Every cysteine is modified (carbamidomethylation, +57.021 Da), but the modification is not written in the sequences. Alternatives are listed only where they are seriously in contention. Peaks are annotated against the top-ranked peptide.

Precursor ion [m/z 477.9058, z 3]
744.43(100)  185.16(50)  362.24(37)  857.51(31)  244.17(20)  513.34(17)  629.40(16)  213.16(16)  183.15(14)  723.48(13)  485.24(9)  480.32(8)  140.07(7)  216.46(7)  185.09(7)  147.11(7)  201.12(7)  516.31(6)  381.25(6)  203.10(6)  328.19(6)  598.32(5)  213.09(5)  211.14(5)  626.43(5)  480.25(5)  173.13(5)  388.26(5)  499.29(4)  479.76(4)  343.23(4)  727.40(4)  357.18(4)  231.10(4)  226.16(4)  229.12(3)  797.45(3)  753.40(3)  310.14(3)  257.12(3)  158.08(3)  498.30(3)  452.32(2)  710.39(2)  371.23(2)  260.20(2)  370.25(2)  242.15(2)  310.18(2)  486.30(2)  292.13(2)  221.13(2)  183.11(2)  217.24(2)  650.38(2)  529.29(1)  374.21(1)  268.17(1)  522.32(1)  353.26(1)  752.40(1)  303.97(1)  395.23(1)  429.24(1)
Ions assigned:
mz,ion
486.30,y4
710.39,y6 +SH
479.76,y8^2+ +TF
529.29,y9^2+ +V
Leading candidate: ENMVTFSHTLPR [65%]
Observed mass: 1430.696 Da

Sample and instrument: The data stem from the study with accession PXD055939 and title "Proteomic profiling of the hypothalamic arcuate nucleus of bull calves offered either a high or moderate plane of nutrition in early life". Species of origin: Bos taurus. Recorded for this sample: material: hypothalamic arcuate nucleus. Digestion protease: trypsin. The mass spectrometer used was Q Exactive HF, with HCD as the fragmentation method.